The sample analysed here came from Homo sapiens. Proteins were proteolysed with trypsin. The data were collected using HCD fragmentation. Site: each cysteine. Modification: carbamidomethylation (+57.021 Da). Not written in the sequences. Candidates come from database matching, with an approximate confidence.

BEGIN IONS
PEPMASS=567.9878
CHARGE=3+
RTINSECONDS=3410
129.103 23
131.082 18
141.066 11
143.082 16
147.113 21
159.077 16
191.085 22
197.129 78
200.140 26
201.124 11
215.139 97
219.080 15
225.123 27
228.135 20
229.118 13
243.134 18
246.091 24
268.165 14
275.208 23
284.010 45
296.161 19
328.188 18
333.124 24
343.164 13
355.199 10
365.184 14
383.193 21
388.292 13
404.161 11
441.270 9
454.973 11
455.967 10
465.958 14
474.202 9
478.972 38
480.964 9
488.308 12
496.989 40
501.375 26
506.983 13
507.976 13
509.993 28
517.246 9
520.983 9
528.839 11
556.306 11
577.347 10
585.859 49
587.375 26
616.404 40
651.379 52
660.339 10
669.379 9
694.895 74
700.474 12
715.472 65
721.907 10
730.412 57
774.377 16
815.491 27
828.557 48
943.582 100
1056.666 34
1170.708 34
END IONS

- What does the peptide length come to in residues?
  It has 15 residues.

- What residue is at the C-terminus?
  Lysine, i.e. K.

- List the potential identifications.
  ELASMNLDIVDLLKK - confident, 99%

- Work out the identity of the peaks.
  - 943.582: y8+
- 215.139: a2+
- 694.895: y12++
- 715.472: y6+
- 730.412: y13++
- 651.379: y11++
- 585.859: y10++
- 828.557: y7+
- 616.404: y5+
- 1056.666: y9+
- 1170.708: y10+
- 225.123: b2-H2O+
- 501.375: y4+
- 200.140: NL-CO internal
- 246.091: MN internal
- 333.124: SMN internal
- 275.208: y2+
- 129.103: y1-H2O+
- 191.085: SM-CO internal
- 383.193: b4-H2O+
- 147.113: y1+
- 228.135: NL internal
- 296.161: b3-H2O+
- 131.082: AS-CO internal
- 243.134: b2+
- 328.188: DIV internal
- 159.077: AS internal
- 219.080: SM internal
- 388.292: y3+
- 229.118: LD internal
- 343.164: NLD internal
- 141.066: AS-H2O internal
- 528.839: y9++
- 201.124: LD-CO internal
- 404.161: ASMN internal
- 577.347: y10-NH3++
- 721.907: y13-NH3++
- 441.270: LDIV internal
- 474.202: MNLD internal

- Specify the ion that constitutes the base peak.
  The identity of the m/z 943.582 peak is y8+: the last 8 residues (DIVDLLKK), charge 1+.

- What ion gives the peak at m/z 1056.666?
  That peak, m/z 1056.666, is y9+: the last 9 residues (LDIVDLLKK), charge 1+.

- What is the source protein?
  Rho-related BTB domain-containing protein 3 (RHOBTB3, O94955), residues 525 to 539.

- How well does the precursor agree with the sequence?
  m/z (calc) = 567.9867; error = +1.9 ppm.